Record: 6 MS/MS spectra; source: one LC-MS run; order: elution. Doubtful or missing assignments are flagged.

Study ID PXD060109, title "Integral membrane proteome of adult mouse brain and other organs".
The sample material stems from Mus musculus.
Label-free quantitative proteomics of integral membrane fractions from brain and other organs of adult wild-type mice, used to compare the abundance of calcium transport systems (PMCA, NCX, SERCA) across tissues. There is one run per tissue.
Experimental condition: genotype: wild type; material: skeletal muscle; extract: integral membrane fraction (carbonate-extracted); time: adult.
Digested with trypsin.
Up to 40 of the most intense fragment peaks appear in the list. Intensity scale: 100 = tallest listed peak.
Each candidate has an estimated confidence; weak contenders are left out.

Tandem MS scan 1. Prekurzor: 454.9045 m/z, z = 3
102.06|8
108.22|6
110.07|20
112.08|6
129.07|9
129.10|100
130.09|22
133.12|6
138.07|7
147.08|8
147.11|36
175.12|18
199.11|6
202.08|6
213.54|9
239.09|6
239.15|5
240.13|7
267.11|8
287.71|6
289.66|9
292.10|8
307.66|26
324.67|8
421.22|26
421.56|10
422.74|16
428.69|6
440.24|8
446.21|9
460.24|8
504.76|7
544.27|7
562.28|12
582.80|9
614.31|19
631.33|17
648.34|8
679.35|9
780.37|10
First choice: unknown

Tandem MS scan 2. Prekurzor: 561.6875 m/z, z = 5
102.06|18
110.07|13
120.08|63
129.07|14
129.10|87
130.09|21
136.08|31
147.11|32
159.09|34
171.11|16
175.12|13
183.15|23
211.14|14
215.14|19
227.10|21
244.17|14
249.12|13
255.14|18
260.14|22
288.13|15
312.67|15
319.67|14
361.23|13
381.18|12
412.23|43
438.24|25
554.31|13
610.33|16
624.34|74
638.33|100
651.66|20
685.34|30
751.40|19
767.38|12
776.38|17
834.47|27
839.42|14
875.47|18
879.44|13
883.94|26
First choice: GRPTPEITWSKEEGEFTDKVQIEK, probability 90%
Matched intensity: 66%
Taxon: Mus musculus
Order not shown by the fragments: G1-T4, S10-K11, E12-E15, F16-E23
Labelled peaks:
102.06	Imm-E
120.08	Imm-F
129.10	y(1)-H2O
130.09	y(1)-NH3
147.11	y(1)
159.09	Imm-W
215.14	internal IT
227.10	internal PE
249.12	internal FT
255.14	b(5)++
260.14	internal TW-CO
288.13	internal TW
319.67	b(6)++
412.23	b(4)
554.31	y(9)++
610.33	a(6)
638.33	b(6)
651.66	y(16)+++
685.34	y(17)+++
751.40	b(7)
767.38	y(13)-H2O++
776.38	y(13)++
883.94	y(15)++

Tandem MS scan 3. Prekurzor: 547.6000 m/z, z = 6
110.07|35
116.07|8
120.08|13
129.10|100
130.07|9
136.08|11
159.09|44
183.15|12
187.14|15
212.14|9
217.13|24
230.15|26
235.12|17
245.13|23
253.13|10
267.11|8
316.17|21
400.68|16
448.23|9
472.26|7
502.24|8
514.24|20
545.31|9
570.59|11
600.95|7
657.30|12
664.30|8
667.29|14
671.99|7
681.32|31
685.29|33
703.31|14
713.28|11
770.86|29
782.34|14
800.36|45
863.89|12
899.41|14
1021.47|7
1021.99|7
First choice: TKPFAWGDGNHTLFHNPHVNPLPTGYEHP, probability 60%
Labelled peaks:
110.07	Imm-H
116.07	y(1)
120.08	Imm-F
136.08	Imm-Y
159.09	Imm-W
212.14	b(2)-H2O
230.15	b(2)
235.12	y(2)-H2O
253.13	y(2)
316.17	internal PFA
400.68	y(7)++
448.23	internal NPHV
502.24	internal PFAW
545.31	b(5)
685.29	y(6)-H2O
703.31	y(6)
782.34	y(7)-H2O
800.36	y(7)

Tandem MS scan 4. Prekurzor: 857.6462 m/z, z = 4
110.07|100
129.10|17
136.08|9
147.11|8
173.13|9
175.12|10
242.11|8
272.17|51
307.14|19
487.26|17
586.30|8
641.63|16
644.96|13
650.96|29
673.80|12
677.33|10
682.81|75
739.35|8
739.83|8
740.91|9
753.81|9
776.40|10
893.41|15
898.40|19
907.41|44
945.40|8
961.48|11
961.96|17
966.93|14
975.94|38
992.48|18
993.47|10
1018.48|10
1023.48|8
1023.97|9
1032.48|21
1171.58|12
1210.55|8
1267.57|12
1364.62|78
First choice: ESEKENYLSEHC(cam)PPLHIPGSMSEVQELC(cam)K, probability 90%
Matched intensity: 75%
Taxon: Mus musculus
Order not shown by the fragments: E1-L8, S9-H11, P13-L15, S20-M21, S22-E23, Q25-L27
Labelled peaks:
110.07	Imm-H
129.10	y(1)-H2O
136.08	Imm-Y
147.11	y(1)
242.11	internal PGS
307.14	y(2)
650.96	b(16)+++
673.80	b(11)++
677.33	y(5)
682.81	y(12)++
739.35	y(13)++
753.81	b(12)++
776.40	y(6)
898.40	b(15)-H2O++
907.41	b(15)++
961.48	y(17)++
966.93	b(16)-H2O++
975.94	b(16)++
992.48	y(8)
993.47	b(8)
1023.48	b(17)-H2O++
1023.97	b(17)-NH3++
1032.48	b(17)++
1210.55	y(10)
1267.57	y(11)
1364.62	y(12)

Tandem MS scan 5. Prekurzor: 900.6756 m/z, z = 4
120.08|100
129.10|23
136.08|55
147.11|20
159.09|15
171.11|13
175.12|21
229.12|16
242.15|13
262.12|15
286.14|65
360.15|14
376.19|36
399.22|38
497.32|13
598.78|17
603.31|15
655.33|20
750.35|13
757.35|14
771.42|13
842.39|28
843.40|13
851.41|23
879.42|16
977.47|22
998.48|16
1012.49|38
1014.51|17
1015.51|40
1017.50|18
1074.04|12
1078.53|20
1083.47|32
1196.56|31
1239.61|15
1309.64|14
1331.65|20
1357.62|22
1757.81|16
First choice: AM(ox)EDAHLDAILILGEAFASEEPFDFGTQSTTEK, probability 60%
Labelled peaks:
120.08	Imm-F
129.10	y(1)-H2O
147.11	y(1)
360.15	internal PFD
598.78	b(11)++
655.33	b(12)++
851.41	y(8)
998.48	y(9)
1083.47	b(10)
1196.56	b(11)
1309.64	b(12)
1357.62	y(12)

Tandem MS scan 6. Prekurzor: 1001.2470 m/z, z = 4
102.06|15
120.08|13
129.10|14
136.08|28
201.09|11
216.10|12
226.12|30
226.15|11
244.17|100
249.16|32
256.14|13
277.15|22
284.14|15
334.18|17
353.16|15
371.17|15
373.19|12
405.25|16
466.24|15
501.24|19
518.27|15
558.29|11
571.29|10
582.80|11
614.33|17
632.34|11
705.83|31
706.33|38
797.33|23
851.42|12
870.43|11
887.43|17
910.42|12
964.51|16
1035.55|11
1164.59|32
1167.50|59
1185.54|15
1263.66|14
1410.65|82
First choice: YLGVSSPFLAEVLSEPWSLSTSQIPQFQIC(cam)MFDPK, probability 90%
Matched intensity: 82%
Taxon: Mus musculus
Order not shown by the fragments: Y1-L2, V4-F8, L13-I24, P25-Q26, F27-Q28, C30-D33, P34-K35
Labelled peaks:
102.06	Imm-E
120.08	Imm-F
129.10	y(1)-H2O
136.08	Imm-Y
201.09	internal AE
216.10	internal SQ
226.12	internal PQ
226.15	y(2)-H2O
244.17	y(2)
249.16	a(2)
256.14	internal PW-CO
277.15	b(2)
284.14	internal PW
334.18	b(3)
353.16	internal PWS-H2O
371.17	internal PWS
373.19	internal PQF
501.24	internal PQFQ
558.29	internal PFLAE
571.29	internal PWSLS
614.33	internal PQFQI
705.83	y(11)++
706.33	y(11)++ M+1
797.33	y(6)
851.42	b(8)
910.42	y(7)
964.51	b(9)
1035.55	b(10)
1164.59	b(11)
1185.54	y(9)
1263.66	b(12)
1410.65	y(11)